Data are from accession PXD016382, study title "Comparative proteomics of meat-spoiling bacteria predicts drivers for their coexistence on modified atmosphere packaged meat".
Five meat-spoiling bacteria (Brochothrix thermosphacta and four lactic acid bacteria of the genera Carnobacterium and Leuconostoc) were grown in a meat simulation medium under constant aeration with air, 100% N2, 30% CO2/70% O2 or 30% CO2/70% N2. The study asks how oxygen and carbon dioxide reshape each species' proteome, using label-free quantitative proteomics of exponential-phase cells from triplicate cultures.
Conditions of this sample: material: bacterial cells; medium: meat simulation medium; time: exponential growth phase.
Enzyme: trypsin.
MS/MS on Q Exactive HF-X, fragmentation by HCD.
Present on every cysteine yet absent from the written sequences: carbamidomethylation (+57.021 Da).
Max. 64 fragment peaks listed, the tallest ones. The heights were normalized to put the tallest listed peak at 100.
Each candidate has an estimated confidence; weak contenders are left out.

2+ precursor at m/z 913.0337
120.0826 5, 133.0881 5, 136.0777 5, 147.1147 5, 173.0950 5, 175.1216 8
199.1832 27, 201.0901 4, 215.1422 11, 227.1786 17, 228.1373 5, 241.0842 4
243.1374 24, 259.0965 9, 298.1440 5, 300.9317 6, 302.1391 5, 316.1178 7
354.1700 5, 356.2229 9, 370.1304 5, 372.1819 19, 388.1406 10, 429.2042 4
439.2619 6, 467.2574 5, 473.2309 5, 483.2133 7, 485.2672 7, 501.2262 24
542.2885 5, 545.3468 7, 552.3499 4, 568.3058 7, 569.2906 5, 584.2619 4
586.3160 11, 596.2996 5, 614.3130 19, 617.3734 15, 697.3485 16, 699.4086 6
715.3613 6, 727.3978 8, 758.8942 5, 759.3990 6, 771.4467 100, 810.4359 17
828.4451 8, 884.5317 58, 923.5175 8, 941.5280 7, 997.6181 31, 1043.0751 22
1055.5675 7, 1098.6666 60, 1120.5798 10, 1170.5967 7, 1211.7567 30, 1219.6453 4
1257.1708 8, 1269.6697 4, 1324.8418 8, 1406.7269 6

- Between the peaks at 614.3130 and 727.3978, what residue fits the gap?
  Difference 113.0848, in line with leucine or isoleucine (L/I) (residue mass 113.0841).

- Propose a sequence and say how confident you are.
  IEEELLTLIPEASVIR (prob. 0.99)

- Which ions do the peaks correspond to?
  173.0950 = EA-CO internal, 175.1216 = y1, 199.1832 = LL-CO internal, 201.0901 = EA internal, 215.1422 = a2, 227.1786 = LL internal, 241.0842 = EE-H2O internal, 243.1374 = b2, 259.0965 = EE internal, 298.1440 = PEA internal, 354.1700 = b3-H2O, 356.2229 = ELL internal, 370.1304 = EEE-H2O internal, 372.1819 = b3, 388.1406 = EEE internal, 473.2309 = a4, 483.2133 = b4-H2O, 485.2672 = EELL internal, 501.2262 = b4, 545.3468 = y5, 586.3160 = a5, 596.2996 = b5-H2O, 614.3130 = b5, 727.3978 = b6, 771.4467 = y7, 810.4359 = b7-H2O, 828.4451 = b7, 884.5317 = y8, 923.5175 = b8-H2O, 941.5280 = b8, 997.6181 = y9, 1098.6666 = y10, 1211.7567 = y11, 1324.8418 = y12

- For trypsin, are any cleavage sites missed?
  Zero.

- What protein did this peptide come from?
  Replication restart protein PriA (priA, A0AAW8R9G9, Carnobacterium divergens), residues 568 to 583.

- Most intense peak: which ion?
  m/z 771.4467 is y7: the last 7 residues (PEASVIR), charge 1+.

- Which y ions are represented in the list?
  y1, y5, y7, y8, y9, y10, y11 and y12.